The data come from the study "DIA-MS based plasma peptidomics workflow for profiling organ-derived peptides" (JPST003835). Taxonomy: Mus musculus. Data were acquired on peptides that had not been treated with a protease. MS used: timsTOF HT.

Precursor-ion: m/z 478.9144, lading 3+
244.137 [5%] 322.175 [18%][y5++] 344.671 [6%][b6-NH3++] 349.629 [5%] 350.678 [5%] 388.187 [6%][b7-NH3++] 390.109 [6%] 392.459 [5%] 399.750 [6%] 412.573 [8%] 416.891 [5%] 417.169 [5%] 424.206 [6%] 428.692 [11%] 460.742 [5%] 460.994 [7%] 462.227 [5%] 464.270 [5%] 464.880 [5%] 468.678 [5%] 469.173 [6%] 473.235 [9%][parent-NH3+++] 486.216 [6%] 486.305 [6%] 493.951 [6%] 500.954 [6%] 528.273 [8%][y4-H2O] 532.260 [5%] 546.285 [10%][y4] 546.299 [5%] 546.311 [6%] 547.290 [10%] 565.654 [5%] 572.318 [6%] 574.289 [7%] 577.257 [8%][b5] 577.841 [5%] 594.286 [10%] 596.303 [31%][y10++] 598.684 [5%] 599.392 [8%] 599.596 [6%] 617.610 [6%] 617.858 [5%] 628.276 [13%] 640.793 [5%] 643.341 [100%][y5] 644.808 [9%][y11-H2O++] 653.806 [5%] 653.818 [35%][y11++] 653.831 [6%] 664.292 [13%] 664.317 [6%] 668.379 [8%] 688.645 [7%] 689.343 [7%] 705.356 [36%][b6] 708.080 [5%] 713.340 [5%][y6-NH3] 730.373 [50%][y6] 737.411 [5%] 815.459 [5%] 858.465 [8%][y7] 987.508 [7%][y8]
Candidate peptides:
#1 KDGFEKSPEELR (0.99)
Modifications: none | Formula: C62H99N17O22 | Mass error: +4.4 ppm | Share of listed intensity explained: 53% | Bond coverage: 7 of 11 | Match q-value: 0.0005 | Protein's organism: Mus musculus | Neutral mass: 1433.721 Da